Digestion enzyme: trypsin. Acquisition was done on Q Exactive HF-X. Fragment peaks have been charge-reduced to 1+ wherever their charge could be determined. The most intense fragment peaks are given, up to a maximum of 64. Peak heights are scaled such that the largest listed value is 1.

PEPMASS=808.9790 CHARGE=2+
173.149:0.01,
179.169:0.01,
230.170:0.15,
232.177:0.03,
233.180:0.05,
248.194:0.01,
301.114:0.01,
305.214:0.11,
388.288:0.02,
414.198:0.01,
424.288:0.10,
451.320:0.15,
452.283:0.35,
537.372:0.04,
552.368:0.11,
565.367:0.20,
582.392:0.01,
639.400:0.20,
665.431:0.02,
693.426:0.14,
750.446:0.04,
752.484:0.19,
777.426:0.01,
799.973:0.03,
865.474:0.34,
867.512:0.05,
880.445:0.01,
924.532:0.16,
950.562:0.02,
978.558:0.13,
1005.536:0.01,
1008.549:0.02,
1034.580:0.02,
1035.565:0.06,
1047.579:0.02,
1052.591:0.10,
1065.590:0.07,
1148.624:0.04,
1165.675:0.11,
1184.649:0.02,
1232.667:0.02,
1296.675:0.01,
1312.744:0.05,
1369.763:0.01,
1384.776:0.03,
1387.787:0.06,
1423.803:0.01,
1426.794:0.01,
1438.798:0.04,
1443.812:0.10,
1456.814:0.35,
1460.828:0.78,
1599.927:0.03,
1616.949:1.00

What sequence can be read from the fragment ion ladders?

Taking the precursor at m/z 808.9790 with its charge of 2+, we get a neutral mass of 1615.943 Da.

The y ladder begins at 19.018 (water plus a proton) and is read from the C-terminus:
y1 451.320: +432.302 = K(+304.21)
y2 552.368: +101.048 = T
y3 639.400: +87.032 = S
y4 752.484: +113.084 = L/I
y5 867.512: +115.028 = D
y6 924.532: +57.020 = G
y7 1052.591: +128.059 = Q
y8 1165.675: +113.084 = L/I
MH+ exceeds the last y ion by 451.28, corresponding to F with the terminal +304.21

b series, read from the N-terminus, starting from a proton (1.007):
b1 452.283: +451.276 = F with the terminal +304.21
b2 565.367: +113.084 = L/I
b3 693.426: +128.059 = Q
b4 750.446: +57.020 = G
b5 865.474: +115.028 = D
b6 978.558: +113.084 = L/I
b7 1065.590: +87.032 = S
What remains between the final b ion and the whole peptide (MH+, less water)? 533.35 = a gap that may be K(+304.21) + T (this step gives no order)

[+304.2071]-FIQGDISTK[+304.2071], calculated mass 1615.943 Da, is the peptide that was matched. Telling L from I takes more than these masses.

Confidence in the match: 99%
Fragment annotation: 301.11 -> int. QGD; 305.21 -> cleaved tag; 414.20 -> int. IQGD; 424.29 -> a1; 451.32 -> y1; 452.28 -> b1; 537.37 -> a2; 552.37 -> y2; 565.37 -> b2; 639.40 -> y3; 665.43 -> a3; 693.43 -> b3; 750.45 -> b4; 752.48 -> y4; 799.97 -> precursor-H2O^2; 865.47 -> b5; 867.51 -> y5; 924.53 -> y6; 950.56 -> a6; 978.56 -> b6; 1034.58 -> y7-H2O; 1035.57 -> y7-NH3; 1047.58 -> b7-H2O; 1052.59 -> y7; 1065.59 -> b7; 1148.62 -> b8-H2O; 1165.68 -> y8; 1616.95 -> precursor